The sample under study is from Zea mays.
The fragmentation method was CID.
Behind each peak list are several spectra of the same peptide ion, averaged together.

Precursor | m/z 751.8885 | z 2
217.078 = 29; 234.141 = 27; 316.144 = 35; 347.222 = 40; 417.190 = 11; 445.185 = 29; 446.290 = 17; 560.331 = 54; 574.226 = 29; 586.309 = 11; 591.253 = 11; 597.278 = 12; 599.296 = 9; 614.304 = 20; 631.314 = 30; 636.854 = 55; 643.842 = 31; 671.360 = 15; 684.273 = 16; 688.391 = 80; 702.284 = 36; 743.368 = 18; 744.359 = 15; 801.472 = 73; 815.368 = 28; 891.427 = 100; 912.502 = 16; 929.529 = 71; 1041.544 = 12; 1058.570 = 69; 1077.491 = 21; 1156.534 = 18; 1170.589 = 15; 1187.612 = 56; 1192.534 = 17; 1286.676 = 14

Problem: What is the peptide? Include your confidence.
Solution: SEVEEQLQNVLSK
Match confidence: 0.99

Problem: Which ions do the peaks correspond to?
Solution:
| m/z | ion |
|---|---|
| 688.391 | y6 |
| 801.472 | y7 |
| 929.529 | y8 |
| 1058.570 | y9 |
| 1187.612 | y10 |
| 560.331 | y5 |
| 347.222 | y3 |
| 702.284 | b6 |
| 316.144 | b3 |
| 643.842 | y11(2+) |
| 574.226 | b5 |
| 445.185 | b4 |
| 217.078 | b2 |
| 815.368 | b7 |
| 234.141 | y2 |
| 743.368 | parent-NH3(2+) |
| 1156.534 | b10 |
| 446.290 | y4 |
| 684.273 | b6-H2O |
| 912.502 | y8-NH3 |
| 1170.589 | y10-NH3 |
| 671.360 | y6-NH3 |
| 1286.676 | y11 |
| 1041.544 | y9-NH3 |
| 417.190 | a4 |

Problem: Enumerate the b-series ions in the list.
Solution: b2, b3, b4, b5, b6, b7 and b10.